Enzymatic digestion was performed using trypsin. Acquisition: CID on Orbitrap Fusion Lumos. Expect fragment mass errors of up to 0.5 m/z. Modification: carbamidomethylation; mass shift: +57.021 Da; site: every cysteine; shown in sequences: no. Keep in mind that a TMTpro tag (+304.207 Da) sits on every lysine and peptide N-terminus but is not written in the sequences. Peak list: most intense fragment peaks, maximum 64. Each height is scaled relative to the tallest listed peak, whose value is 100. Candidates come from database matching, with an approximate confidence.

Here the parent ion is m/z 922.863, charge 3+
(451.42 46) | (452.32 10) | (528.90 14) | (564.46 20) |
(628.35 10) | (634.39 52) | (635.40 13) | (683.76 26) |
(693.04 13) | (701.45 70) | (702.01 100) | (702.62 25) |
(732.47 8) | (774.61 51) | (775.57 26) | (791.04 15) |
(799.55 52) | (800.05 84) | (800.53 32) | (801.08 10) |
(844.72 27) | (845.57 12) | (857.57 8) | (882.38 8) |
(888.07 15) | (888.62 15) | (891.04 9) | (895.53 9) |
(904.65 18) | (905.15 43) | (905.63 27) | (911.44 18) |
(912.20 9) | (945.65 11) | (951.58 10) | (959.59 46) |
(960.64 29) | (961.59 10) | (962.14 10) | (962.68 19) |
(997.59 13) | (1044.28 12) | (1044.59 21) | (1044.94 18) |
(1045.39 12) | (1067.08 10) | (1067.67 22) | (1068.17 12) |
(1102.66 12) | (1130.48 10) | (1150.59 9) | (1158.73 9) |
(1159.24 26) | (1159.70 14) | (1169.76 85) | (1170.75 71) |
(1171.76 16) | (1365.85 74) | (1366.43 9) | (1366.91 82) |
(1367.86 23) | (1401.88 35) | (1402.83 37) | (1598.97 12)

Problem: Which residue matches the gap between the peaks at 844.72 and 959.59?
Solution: The difference is 114.87, which corresponds to aspartate (D), residue mass 115.03.

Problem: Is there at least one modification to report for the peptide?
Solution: None to report.

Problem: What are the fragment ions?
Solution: 451.42 -> y1 +K, 564.46 -> y2 +L, 774.61 -> y4 +PL, 888.62 -> y5 +N, 945.65 -> y6 +G, 1401.88 -> y10, 701.45 -> y10++, 799.55 -> y12++ +PV, 904.65 -> y14++ +PL, 962.14 -> y15++ +D, 1067.08 -> y17++ +PL, 634.39 -> b3 +SEL, 844.72 -> b5 +PL, 959.59 -> b6 +D, 1169.76 -> b8 +PL, 1365.85 -> b10 +PV, 683.76 -> b10++, 911.44 -> b14++, 1158.73 -> b19++, 452.32 -> y1 isotope, 635.40 -> b3 isotope, 775.57 -> y4 isotope, 845.57 -> b5 isotope, 960.64 -> b6 isotope, 1170.75 -> b8 isotope, 1402.83 -> y10 isotope

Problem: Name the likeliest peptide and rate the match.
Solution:
- SELPLDPLPVPTEEGNPLLK: 0.99

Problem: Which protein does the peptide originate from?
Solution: Neutral amino acid transporter B(0) (SLC1A5, Q15758), residues 503 to 522.

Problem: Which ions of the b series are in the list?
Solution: b3, b5, b6, b8, b10, b14 and b19.

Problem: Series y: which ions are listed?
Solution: y1, y2, y4, y5, y6, y10, y12, y14, y15 and y17.